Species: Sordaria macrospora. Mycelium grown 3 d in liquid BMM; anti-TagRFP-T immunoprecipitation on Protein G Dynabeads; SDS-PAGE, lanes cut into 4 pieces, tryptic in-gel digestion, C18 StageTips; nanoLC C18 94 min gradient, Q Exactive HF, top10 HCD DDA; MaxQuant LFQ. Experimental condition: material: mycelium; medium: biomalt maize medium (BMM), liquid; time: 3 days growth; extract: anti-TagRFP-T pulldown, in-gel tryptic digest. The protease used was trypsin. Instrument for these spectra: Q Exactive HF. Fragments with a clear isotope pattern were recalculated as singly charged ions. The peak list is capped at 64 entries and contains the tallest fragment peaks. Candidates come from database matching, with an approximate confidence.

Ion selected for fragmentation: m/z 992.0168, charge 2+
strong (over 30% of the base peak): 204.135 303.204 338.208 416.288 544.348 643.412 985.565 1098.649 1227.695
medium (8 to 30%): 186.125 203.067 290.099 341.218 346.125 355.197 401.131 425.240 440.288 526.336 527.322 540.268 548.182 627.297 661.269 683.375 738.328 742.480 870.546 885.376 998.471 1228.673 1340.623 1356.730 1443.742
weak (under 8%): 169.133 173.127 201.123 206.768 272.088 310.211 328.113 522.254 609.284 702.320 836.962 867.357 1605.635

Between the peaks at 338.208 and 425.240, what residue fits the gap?
A difference of 87.032 is observed; it matches serine (S), residue mass 87.032.

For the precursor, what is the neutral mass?
1982.019 Da, found by subtracting 1.00728 from the m/z and multiplying the difference by 2.

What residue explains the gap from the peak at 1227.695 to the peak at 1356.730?
The peaks are 129.035 apart, matching glutamate (E) with residue mass 129.043.

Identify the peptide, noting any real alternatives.
1. (pyro)-QLLSDSEELDQVVQLVGK	high

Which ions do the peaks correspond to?
173.127: int. LS-CO | 186.125: y2-H2O | 201.123: int. LS | 203.067: int. SD | 204.135: y2 | 272.088: int. SDS-H2O | 290.099: int. SDS | 303.204: y3 | 310.211: a3 | 328.113: int. SEE-H2O | 338.208: b3 | 341.218: int. VQL | 346.125: int. SEE | 416.288: y4 | 425.240: b4 | 440.288: int. VVQL | 522.254: b5-H2O | 527.322: y5-NH3 | 540.268: b5 | 544.348: y5 | 609.284: b6-H2O | 627.297: b6 | 643.412: y6 | 738.328: b7-H2O | 742.480: y7 | 867.357: b8-H2O | 870.546: y8 | 885.376: b8 | 985.565: y9 | 998.471: b9 | 1098.649: y10 | 1227.695: y11 | 1340.623: b12 | 1356.730: y12 | 1443.742: y13

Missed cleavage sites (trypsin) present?
No missed cleavages.

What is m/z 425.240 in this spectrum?
m/z 425.240 is due to b4, that is, the first 4 residues (QLLS), charge 1+.

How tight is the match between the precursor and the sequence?
A theoretical m/z of 992.0177 puts the error at -0.9 ppm.